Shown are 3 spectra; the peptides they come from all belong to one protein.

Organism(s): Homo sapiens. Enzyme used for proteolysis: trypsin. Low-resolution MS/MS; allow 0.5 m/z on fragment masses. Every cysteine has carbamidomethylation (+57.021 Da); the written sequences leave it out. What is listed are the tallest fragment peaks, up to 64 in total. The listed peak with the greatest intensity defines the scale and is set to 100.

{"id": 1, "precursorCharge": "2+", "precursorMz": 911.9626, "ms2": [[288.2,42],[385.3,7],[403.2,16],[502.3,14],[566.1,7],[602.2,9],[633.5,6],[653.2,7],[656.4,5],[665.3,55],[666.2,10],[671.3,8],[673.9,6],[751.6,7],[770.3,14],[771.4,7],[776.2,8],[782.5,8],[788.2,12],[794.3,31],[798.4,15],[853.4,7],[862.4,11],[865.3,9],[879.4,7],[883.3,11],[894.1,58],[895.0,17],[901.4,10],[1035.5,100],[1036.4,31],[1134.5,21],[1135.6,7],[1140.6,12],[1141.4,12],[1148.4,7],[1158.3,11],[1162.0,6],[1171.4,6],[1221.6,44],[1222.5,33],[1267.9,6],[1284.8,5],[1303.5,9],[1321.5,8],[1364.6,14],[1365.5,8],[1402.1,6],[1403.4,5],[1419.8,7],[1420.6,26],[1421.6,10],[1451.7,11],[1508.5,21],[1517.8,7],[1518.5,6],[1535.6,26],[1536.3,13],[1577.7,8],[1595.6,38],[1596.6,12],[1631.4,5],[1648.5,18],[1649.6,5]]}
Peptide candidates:
1. VQSGSE(+14.02)SVIQEYVDLR [90%]
Fragment annotation: 288.2 is y2; 385.3 is y3-H2O; 403.2 is y3; 502.3 is y4; 602.2 is b6; 665.3 is y5; 666.2 is y5 iso1; 671.3 is b7-H2O; 673.9 is y11-H2O^2; 770.3 is b8-H2O; 776.2 is y6-H2O; 788.2 is b8; 794.3 is y6; 798.4 is y14^2; 853.4 is y15-H2O^2; 862.4 is y15^2; 883.3 is b9-H2O; 901.4 is b9; 1035.5 is y8; 1036.4 is y8 iso1; 1134.5 is y9; 1135.6 is y9 iso1; 1140.6 is b11-H2O; 1141.4 is b11-NH3; 1158.3 is b11; 1221.6 is y10; 1222.5 is y10 iso1; 1303.5 is b12-H2O; 1321.5 is b12; 1364.6 is y11; 1365.5 is y11 iso1; 1403.4 is b13-NH3; 1420.6 is b13; 1421.6 is b13 iso1; 1451.7 is y12; 1508.5 is y13; 1517.8 is b14-H2O; 1518.5 is b14-NH3; 1535.6 is b14; 1577.7 is y14-H2O; 1595.6 is y14; 1596.6 is y14 iso1; 1648.5 is b15; 1649.6 is b15 iso1

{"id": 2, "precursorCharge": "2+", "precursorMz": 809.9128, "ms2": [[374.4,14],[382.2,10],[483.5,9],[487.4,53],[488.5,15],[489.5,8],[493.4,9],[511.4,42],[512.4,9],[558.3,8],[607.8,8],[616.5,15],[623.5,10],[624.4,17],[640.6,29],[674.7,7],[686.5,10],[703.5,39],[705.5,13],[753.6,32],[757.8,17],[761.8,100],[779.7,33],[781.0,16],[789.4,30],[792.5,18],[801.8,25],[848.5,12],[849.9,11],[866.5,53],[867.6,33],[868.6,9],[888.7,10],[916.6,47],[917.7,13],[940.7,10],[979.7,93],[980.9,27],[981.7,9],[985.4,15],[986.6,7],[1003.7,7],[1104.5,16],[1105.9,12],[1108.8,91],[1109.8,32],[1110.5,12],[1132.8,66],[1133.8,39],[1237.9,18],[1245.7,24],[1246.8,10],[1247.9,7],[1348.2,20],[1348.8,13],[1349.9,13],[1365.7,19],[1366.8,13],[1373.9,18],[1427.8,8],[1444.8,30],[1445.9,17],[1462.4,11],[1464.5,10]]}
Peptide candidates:
1. (+26.02)-ARQEELYSELQAR [90%]
Fragment annotation: 374.4 is y3; 382.2 is b3; 483.5 is a4; 487.4 is y4; 488.5 is y4 iso1; 493.4 is b4-H2O; 511.4 is b4; 512.4 is b4 iso1; 616.5 is y5; 623.5 is b5-NH3; 640.6 is b5; 674.7 is y11-H2O^2; 686.5 is y6-NH3; 703.5 is y6; 753.6 is b6; 761.8 is y12^2; 848.5 is y7-H2O; 866.5 is y7; 867.6 is y7 iso1; 916.6 is b7; 917.7 is b7 iso1; 979.7 is y8; 980.9 is y8 iso1; 1003.7 is b8; 1108.8 is y9; 1109.8 is y9 iso1; 1132.8 is b9; 1133.8 is b9 iso1; 1237.9 is y10; 1245.7 is b10; 1246.8 is b10 iso1; 1348.8 is y11-NH3; 1349.9 is y11-NH3 iso1; 1365.7 is y11; 1366.8 is y11 iso1; 1373.9 is b11; 1427.8 is b12-NH3; 1444.8 is b12; 1445.9 is b12 iso1

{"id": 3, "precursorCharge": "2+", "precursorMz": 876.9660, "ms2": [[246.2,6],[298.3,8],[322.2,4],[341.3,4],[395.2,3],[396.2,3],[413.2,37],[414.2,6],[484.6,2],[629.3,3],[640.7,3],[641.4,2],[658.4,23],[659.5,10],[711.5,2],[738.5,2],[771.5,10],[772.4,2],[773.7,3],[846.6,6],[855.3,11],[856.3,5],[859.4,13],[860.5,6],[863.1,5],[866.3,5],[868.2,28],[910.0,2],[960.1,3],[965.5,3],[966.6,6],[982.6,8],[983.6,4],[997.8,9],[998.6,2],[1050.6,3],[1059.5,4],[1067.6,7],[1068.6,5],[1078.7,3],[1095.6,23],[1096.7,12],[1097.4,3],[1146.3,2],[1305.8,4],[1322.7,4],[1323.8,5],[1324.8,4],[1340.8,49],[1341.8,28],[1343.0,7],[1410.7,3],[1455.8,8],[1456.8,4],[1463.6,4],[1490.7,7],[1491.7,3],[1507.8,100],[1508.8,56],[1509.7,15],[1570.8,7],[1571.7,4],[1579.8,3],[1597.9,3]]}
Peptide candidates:
1. (+26.02)-RDDGTGQLLLPLSDAR [85%]
Fragment annotation: 246.2 is y2; 298.3 is b2; 395.2 is b3-H2O; 396.2 is b3-NH3; 413.2 is b3; 414.2 is b3 iso1; 641.4 is y6-NH3; 658.4 is y6; 659.5 is y6 iso1; 738.5 is b7-H2O; 771.5 is y7; 772.4 is y7 iso1; 868.2 is prec-H2O^2; 965.5 is b9-NH3; 982.6 is b9; 983.6 is b9 iso1; 997.8 is y9; 998.6 is y9 iso1; 1078.7 is b10-NH3; 1095.6 is b10; 1096.7 is b10 iso1; 1305.8 is b12; 1322.7 is y13-H2O; 1323.8 is y13-NH3; 1324.8 is y13-NH3 iso1; 1340.8 is y13; 1341.8 is y13 iso1; 1455.8 is y14; 1456.8 is y14 iso1; 1490.7 is b14-NH3; 1491.7 is b14-NH3 iso1; 1507.8 is b14; 1508.8 is b14 iso1; 1570.8 is y15; 1571.7 is y15 iso1

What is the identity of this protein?
Plectin (PLEC, Q15149).